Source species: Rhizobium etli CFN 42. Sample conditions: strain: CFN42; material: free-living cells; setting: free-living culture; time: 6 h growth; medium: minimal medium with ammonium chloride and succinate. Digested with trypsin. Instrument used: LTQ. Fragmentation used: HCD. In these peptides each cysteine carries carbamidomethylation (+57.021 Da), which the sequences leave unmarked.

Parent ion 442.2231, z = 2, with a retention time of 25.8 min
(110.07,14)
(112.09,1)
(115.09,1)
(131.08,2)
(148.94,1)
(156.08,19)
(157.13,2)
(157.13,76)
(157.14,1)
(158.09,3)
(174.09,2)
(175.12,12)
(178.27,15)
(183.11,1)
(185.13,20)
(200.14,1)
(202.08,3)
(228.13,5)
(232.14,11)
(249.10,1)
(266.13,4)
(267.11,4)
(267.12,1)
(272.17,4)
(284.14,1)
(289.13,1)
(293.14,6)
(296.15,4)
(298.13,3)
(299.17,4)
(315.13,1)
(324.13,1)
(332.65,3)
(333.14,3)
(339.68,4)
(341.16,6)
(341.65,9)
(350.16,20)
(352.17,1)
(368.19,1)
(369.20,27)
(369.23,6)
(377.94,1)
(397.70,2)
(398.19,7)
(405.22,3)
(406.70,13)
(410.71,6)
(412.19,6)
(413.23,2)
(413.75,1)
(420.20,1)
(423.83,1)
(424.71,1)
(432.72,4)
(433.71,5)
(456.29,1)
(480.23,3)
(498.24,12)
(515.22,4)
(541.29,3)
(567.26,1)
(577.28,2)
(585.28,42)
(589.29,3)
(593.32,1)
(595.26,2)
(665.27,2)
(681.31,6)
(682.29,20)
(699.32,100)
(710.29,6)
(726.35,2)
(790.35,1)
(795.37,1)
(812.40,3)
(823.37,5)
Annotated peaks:
110.07	imm. H
112.09	imm. R-NH3
157.13	a_2
158.09	y_1-NH3
174.09	int(NS-CO)
175.12	y_1
185.13	b_2
200.14	int(LN-CO)
202.08	int(NS)
228.13	int(LN)
232.14	y_2
249.10	int(EH-H2O)
267.11	int(EH)
284.14	y_5-H2O++
293.14	y_5++
299.17	b_3
324.13	int(EHG)
341.16	y_6-H2O++
341.65	y_6-NH3++
350.16	y_6++
352.17	y_3-NH3
368.19	b_4-H2O
369.20	y_3
397.70	y_7-H2O++
398.19	y_7-NH3++
406.70	y_7++
433.71	precursor-NH3++
480.23	y_4-H2O
498.24	y_4
567.26	y_5-H2O
585.28	y_5
681.31	y_6-H2O
682.29	y_6-NH3
699.32	y_6
795.37	y_7-NH3
812.40	y_7
Best hit: ALNSEHGR (confidence 99%)
PTMs: none; Chemical formula: C35H58N14O13; Calculated mass: 882.4308 Da; Precursor error: +1.0 ppm; Share of listed intensity explained: 76%; Backbone bonds with an ion: 7 of 7; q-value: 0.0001